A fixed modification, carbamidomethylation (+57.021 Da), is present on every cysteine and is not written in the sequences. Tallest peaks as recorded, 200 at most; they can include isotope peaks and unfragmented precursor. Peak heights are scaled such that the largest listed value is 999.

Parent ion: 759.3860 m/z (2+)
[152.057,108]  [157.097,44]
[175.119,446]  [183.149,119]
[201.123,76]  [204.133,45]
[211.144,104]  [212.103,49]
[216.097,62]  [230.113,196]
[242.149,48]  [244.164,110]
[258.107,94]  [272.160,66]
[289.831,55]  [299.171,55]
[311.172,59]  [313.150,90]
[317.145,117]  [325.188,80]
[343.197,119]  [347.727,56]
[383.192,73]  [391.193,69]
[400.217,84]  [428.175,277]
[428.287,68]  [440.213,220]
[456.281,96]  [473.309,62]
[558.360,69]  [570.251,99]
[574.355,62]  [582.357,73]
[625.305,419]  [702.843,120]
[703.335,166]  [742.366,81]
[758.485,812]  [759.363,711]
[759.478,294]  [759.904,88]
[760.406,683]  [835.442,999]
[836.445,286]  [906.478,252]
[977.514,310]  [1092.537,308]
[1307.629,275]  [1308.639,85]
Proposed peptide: LPSQDAAPLPHTDR
Confidence in the match: very strong
PTMs: none; Elemental formula: C65H104N20O22; Theoretical neutral mass: 1516.7634 Da; Share of listed intensity explained: 47%; Bond coverage: 9 of 13; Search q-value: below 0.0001; Protein match: 2`,3`-cyclic-nucleotide 2`-phosphodiesterase, putative (SPO3542, Q5LMM1); Taxon: Ruegeria pomeroyi
Assigned peaks:
* 835.442 = y7
* 175.119 = y1
* 625.305 = y5
* 977.514 = y9
* 1092.537 = y10
* 836.445 = y7 iso1
* 428.175 = internal-PSQD
* 1307.629 = y12
* 906.478 = y8
* 702.843 = y13(2+)
* 183.149 = a2
* 211.144 = b2
* 570.251 = internal-PSQDAA
* 258.107 = internal-DAA
* 313.150 = internal-PSQ
* 1308.639 = y12 iso1
* 391.193 = y3
* 216.097 = internal-SQ

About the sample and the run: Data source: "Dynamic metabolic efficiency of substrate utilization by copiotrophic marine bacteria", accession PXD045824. The study's record names Alteromonas macleodii and Ruegeria pomeroyi DSS-3. Recorded for this sample: strain: DSS-3; material: cells; medium: acetate. Protein cleavage by trypsin. The instrument was Orbitrap Fusion.